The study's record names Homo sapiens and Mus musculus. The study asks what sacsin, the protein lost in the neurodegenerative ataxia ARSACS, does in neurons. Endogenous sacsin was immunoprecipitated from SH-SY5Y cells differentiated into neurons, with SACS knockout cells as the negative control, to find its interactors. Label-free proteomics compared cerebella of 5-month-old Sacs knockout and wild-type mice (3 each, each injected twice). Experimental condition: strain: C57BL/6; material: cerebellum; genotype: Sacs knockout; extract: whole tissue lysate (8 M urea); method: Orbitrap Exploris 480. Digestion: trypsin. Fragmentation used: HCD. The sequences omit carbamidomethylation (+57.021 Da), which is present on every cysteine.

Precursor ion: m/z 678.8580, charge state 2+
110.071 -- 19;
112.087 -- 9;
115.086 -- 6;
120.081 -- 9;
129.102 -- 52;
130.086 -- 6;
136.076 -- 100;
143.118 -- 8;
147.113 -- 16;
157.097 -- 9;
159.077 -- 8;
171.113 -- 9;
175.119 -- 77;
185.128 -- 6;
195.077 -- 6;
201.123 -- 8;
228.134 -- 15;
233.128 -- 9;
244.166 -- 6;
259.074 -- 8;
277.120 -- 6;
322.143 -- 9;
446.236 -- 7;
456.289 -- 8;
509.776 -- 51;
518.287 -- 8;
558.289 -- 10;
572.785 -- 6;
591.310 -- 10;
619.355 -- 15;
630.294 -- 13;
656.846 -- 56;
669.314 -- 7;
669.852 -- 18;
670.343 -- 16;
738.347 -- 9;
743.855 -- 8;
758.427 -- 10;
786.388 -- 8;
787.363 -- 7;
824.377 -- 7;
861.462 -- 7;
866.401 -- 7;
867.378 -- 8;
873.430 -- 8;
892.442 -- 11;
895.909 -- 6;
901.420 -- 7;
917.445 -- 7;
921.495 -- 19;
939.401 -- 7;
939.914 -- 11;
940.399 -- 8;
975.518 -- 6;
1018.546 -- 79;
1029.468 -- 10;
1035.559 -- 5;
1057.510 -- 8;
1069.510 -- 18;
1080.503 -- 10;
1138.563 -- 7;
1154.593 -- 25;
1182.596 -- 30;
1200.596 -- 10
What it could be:
1. TGYPYRYPALR [0.99]
Elemental formula: C64H93N17O16; Intensity explained: 54%; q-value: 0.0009; Observed mass: 1355.701 Da
Fragment annotation: 112.087 is Imm-R-NH3, 136.076 is Imm-Y, 159.077 is b2, 175.119 is y1, 185.128 is internal AL, 322.143 is b3, 456.289 is y4, 509.776 is y8-NH3++, 518.287 is y8++, 591.310 is y9-NH3++, 619.355 is y5, 669.852 is parent-H2O++, 670.343 is parent-NH3++, 758.427 is y6-NH3, 873.430 is a7, 901.420 is b7, 921.495 is y7-NH3, 1018.546 is y8-NH3, 1069.510 is b9, 1154.593 is a10, 1182.596 is b10